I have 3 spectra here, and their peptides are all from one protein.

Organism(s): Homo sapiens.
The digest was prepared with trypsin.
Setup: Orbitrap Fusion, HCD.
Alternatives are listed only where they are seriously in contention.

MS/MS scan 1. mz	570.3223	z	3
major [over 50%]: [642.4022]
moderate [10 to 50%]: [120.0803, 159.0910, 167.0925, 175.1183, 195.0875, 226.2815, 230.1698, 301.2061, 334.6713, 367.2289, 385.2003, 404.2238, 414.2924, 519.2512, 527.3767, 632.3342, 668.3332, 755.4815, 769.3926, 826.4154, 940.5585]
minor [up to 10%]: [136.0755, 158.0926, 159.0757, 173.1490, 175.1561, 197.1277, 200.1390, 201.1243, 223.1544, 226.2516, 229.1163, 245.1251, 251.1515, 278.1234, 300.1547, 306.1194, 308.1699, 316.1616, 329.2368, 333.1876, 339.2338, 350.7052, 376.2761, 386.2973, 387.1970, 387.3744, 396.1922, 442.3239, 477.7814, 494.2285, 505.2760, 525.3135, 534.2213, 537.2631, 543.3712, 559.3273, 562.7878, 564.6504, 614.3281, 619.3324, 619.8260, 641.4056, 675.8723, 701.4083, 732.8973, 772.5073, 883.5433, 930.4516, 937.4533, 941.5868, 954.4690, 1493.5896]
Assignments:
m/z 175.1183: y1 +R
m/z 333.1876: y3 +AS
m/z 404.2238: y4 +A
m/z 519.2512: y5 +D
m/z 632.3342: y6 +L
m/z 769.3926: y7 +H
m/z 385.2003: y7(2+)
m/z 826.4154: y8 +G
m/z 954.4690: y9 +Q
m/z 301.2061: b1 +[TMT6plex]-A
m/z 414.2924: b2 +L
m/z 527.3767: b3 +L
m/z 642.4022: b4 +D
m/z 755.4815: b5 +L
m/z 883.5433: b6 +Q
m/z 940.5585: b7 +G
m/z 158.0926: y1-NH3
m/z 245.1251: y2-NH3
m/z 316.1616: y3-NH3
m/z 387.1970: y4-NH3
m/z 614.3281: y6-H2O
m/z 937.4533: y9-NH3
m/z 386.2973: a2
m/z 564.6504: precursor-NH3(3+)
m/z 159.0757: internal-AS
m/z 167.0925: internal-GH-CO
m/z 195.0875: internal-GH
m/z 201.1243: internal-LD-CO
m/z 223.1544: internal-HL-CO
m/z 229.1163: internal-LD
m/z 251.1515: internal-HL
m/z 300.1547: internal-LDA
m/z 308.1699: internal-GHL
m/z 230.1698: cleaved tag
Best hit: [TMT6plex]-ALLDLQGHLDAASR - confident, 99%

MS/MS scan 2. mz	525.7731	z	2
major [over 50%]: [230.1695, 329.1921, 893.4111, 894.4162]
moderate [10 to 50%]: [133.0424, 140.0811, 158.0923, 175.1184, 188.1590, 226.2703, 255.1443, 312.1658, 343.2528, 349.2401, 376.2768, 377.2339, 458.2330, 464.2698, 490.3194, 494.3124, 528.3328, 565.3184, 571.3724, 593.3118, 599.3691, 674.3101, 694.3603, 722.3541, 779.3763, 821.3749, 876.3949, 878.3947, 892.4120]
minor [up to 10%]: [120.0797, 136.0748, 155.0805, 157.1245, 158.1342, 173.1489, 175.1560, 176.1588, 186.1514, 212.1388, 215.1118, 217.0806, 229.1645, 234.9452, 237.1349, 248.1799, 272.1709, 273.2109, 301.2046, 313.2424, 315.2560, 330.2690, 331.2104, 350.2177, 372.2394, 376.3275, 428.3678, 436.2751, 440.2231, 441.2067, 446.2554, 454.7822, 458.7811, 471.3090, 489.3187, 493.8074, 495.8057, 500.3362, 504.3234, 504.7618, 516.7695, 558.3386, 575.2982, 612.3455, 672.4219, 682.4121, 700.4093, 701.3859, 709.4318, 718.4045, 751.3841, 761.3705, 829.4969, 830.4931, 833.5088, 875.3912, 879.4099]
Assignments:
m/z 175.1184: y1 +R
m/z 272.1709: y2 +P
m/z 329.1921: y3 +G
m/z 458.2330: y4 +E
m/z 674.3101: y6 +SE
m/z 377.2339: b1 +[TMT6plex]-F
m/z 464.2698: b2 +S
m/z 593.3118: b3 +E
m/z 722.3541: b4 +E
m/z 779.3763: b5 +G
m/z 158.0923: y1-NH3
m/z 255.1443: y2-NH3
m/z 312.1658: y3-NH3
m/z 440.2231: y4-H2O
m/z 441.2067: y4-NH3
m/z 446.2554: b2-H2O
m/z 575.2982: b3-H2O
m/z 761.3705: b5-H2O
m/z 349.2401: a1
m/z 436.2751: a2
m/z 565.3184: a3
m/z 694.3603: a4
m/z 751.3841: a5
m/z 516.7695: precursor-H2O(2+)
m/z 120.0797: immonium F
m/z 230.1695: cleaved tag
Best hit: [TMT6plex]-FSEEGPR - confident, 99%

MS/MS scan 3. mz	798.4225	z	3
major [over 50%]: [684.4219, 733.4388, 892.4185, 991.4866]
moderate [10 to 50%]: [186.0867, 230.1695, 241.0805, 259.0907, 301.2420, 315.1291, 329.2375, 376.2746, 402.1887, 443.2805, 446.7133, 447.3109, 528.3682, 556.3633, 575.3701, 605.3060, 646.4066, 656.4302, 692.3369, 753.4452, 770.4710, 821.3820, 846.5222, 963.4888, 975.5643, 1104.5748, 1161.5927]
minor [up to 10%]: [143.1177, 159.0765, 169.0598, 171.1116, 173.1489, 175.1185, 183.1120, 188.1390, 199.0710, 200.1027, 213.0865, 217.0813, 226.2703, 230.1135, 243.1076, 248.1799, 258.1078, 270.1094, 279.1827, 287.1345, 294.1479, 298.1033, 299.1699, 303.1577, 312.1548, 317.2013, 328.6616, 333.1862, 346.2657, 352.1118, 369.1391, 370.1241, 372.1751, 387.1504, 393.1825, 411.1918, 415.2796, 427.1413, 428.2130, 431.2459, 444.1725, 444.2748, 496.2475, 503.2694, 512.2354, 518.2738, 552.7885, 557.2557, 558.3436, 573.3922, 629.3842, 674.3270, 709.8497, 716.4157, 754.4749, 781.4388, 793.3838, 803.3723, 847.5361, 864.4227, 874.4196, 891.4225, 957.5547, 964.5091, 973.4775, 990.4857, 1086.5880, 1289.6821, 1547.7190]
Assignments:
m/z 376.2746: y1 +K[TMT6plex]
m/z 447.3109: y2 +A
m/z 575.3701: y3 +Q
m/z 646.4066: y4 +A
m/z 733.4388: y5 +S
m/z 846.5222: y6 +L
m/z 975.5643: y7 +E
m/z 1289.6821: y10 +GQE
m/z 317.2013: b1 +[TMT6plex]-S
m/z 431.2459: b2 +N
m/z 518.2738: b3 +S
m/z 605.3060: b4 +S
m/z 692.3369: b5 +S
m/z 821.3820: b6 +E
m/z 892.4185: b7 +A
m/z 991.4866: b8 +V
m/z 1104.5748: b9 +L
m/z 1161.5927: b10 +G
m/z 558.3436: y3-NH3
m/z 629.3842: y4-NH3
m/z 716.4157: y5-NH3
m/z 957.5547: y7-H2O
m/z 1086.5880: y8-H2O
m/z 674.3270: b5-H2O
m/z 803.3723: b6-H2O
m/z 973.4775: b8-H2O
m/z 793.3838: a6
m/z 864.4227: a7
m/z 963.4888: a8
m/z 143.1177: internal-AV-CO
m/z 159.0765: internal-SA
m/z 171.1116: internal-AV
m/z 186.0867: internal-GQ
m/z 199.0710: internal-SE-H2O
m/z 200.1027: internal-AQ
m/z 217.0813: internal-SE
m/z 230.1135: internal-QE-CO
m/z 241.0805: internal-EE-H2O
m/z 258.1078: internal-QE
m/z 259.0907: internal-EE
m/z 287.1345: internal-SAQ
m/z 299.1699: internal-LGQ
m/z 315.1291: internal-GQE
m/z 369.1391: internal-QEE-H2O
m/z 372.1751: internal-EEL
m/z 387.1504: internal-QEE
m/z 428.2130: internal-LGQE
m/z 444.1725: internal-GQEE
m/z 230.1695: cleaved tag
Best hit: [TMT6plex]-SNSSSEAVLGQEELSAQAK[TMT6plex] - confident, 99%

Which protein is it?
Rab11 family-interacting protein 5 (RAB11FIP5, Q9BXF6).

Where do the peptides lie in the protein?
ALLDLQGHLDAASR (320-333), FSEEGPR (375-381), SNSSSEAVLGQEELSAQAK (393-411).

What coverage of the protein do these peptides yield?
That is 40 of 653 residues, so 6%.